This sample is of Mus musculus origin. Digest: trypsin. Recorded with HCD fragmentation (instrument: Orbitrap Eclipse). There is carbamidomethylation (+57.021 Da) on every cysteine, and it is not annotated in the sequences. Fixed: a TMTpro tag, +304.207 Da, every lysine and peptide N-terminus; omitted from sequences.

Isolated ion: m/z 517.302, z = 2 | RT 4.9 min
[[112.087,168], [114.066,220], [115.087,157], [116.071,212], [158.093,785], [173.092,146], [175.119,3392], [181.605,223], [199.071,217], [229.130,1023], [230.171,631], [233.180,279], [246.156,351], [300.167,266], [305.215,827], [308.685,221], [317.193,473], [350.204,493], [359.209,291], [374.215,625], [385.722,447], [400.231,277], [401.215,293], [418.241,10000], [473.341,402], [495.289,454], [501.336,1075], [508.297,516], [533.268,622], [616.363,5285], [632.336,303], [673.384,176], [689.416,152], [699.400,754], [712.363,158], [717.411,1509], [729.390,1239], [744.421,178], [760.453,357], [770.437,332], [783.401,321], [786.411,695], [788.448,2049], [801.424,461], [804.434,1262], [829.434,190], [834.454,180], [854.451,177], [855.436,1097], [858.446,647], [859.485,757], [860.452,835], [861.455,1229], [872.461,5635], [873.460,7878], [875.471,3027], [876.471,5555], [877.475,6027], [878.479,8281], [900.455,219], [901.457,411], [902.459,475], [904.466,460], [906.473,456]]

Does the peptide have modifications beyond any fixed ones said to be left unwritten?
No, nothing to report.

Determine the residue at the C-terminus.
Arginine, symbol R.

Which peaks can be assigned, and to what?
  175.119 y1
  246.156 y2
  317.193 y3
  418.241 y4
  533.268 y5
  632.336 y6
  501.336 b2
  616.363 b3
  717.411 b4
  788.448 b5
  859.485 b6
  158.093 y1-NH3
  229.130 y2-NH3
  300.167 y3-NH3
  400.231 y4-H2O
  401.215 y4-NH3
  699.400 b4-H2O
  770.437 b5-H2O
  473.341 a2
  689.416 a4
  760.453 a5
  508.297 precursor-H2O(2+)
  112.087 imm. R-NH3
  305.215 intact tag

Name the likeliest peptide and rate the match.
{"PVDTAAR": 0.99}

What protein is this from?
Eukaryotic translation initiation factor 4B (Eif4b, Q8BGD9), residues 366 to 372.

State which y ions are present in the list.
y1, y2, y3, y4, y5 and y6.